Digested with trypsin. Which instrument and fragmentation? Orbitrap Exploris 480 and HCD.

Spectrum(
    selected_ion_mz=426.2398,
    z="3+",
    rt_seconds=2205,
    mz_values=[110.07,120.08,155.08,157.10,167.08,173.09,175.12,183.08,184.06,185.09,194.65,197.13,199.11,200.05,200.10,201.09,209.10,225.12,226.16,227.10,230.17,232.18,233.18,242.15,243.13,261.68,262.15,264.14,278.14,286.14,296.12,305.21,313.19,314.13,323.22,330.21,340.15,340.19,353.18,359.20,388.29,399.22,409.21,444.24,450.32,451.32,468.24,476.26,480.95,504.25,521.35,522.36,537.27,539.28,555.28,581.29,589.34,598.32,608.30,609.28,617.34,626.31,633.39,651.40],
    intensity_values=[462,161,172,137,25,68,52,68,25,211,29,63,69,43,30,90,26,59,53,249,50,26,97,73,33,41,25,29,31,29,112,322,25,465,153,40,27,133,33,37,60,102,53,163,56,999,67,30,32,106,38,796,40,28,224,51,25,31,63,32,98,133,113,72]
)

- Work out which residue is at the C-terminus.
  Lysine, i.e. K.

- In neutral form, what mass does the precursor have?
  Evaluating 3 × (m/z − 1.00728) gives 1275.698 Da.

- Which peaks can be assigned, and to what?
  157.10 is a2+, 167.08 is b2-H2O+, 173.09 is int. AE-CO, 183.08 is int. AE-H2O, 185.09 is b2+, 199.11 is int. PE-CO, 200.10 is int. QA, 201.09 is int. AE, 225.12 is int. EL-H2O, 226.16 is y1++, 227.10 is int. PE, 242.15 is int. LQ, 243.13 is int. EL, 261.68 is y2++, 286.14 is a3+, 296.12 is b3-H2O+, 305.21 is tag ion, 313.19 is int. LQA, 314.13 is b3+, 340.19 is int. PEL, 409.21 is b4-H2O+, 451.32 is y1+, 468.24 is int. PELQ, 522.36 is y2+, 537.27 is b5-H2O+, 539.28 is int. PELQA, 555.28 is b5+, 598.32 is a6+, 608.30 is b6-H2O+, 609.28 is b6-NH3+, 626.31 is b6+, 633.39 is y3-H2O+, 651.40 is y3+

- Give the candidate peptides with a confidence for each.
  - SPELQAEAK[+304.2071] (99%)

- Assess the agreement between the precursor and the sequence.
  Calc. m/z 426.2405, error -1.5 ppm.